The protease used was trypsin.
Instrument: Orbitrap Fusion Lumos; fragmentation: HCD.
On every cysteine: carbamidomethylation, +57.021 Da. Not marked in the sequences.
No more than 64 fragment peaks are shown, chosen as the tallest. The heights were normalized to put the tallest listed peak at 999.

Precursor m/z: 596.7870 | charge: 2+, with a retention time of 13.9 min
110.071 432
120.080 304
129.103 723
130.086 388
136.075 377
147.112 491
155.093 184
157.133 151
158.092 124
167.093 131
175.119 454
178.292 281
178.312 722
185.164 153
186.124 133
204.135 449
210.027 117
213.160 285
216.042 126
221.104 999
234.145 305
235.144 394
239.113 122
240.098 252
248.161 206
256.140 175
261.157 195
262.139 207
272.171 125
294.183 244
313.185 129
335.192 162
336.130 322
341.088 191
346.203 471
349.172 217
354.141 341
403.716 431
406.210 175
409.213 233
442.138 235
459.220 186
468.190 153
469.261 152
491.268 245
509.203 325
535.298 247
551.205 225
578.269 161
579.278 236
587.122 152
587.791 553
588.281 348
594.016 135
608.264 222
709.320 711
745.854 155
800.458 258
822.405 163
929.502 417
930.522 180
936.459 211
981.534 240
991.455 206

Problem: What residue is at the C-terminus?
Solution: Lysine, symbol K.

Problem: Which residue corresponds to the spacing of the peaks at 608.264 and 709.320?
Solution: Taking the difference yields 101.056, in agreement with threonine (T), residue mass 101.048.

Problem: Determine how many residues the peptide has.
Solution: Its length is 10 residues.

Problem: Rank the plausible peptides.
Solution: QQNITVCDSK
Certainty: 0.99

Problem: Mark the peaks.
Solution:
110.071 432 unknown
120.080 304 unknown
129.103 723 y1-H2O
130.086 388 y1-NH3
136.075 377 unknown
147.112 491 y1
155.093 184 unknown
157.133 151 unknown
158.092 124 unknown
167.093 131 unknown
175.119 454 unknown
178.292 281 unknown
178.312 722 unknown
185.164 153 unknown
186.124 133 unknown
204.135 449 unknown
210.027 117 unknown
213.160 285 unknown
216.042 126 unknown
221.104 999 unknown
234.145 305 y2
235.144 394 unknown
239.113 122 b2-H2O
240.098 252 b2-NH3
248.161 206 unknown
256.140 175 unknown
261.157 195 unknown
262.139 207 unknown
272.171 125 unknown
294.183 244 unknown
313.185 129 unknown
335.192 162 unknown
336.130 322 unknown
341.088 191 unknown
346.203 471 unknown
349.172 217 y3
354.141 341 b3-NH3
403.716 431 unknown
406.210 175 unknown
409.213 233 unknown
442.138 235 unknown
459.220 186 unknown
468.190 153 unknown
469.261 152 unknown
491.268 245 unknown
509.203 325 y4
535.298 247 unknown
551.205 225 unknown
578.269 161 unknown
579.278 236 unknown
587.122 152 unknown
587.791 553 unknown
588.281 348 prec-NH3++
594.016 135 unknown
608.264 222 y5
709.320 711 y6
745.854 155 unknown
800.458 258 unknown
822.405 163 y7
929.502 417 unknown
930.522 180 unknown
936.459 211 y8
981.534 240 unknown
991.455 206 unknown

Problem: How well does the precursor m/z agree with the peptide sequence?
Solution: The error is +3.4 ppm relative to the theoretical m/z of 596.7850.

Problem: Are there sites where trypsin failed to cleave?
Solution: No.

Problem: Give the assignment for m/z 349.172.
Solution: m/z 349.172 is identified as y3, representing the last 3 residues (DSK), charge 1+.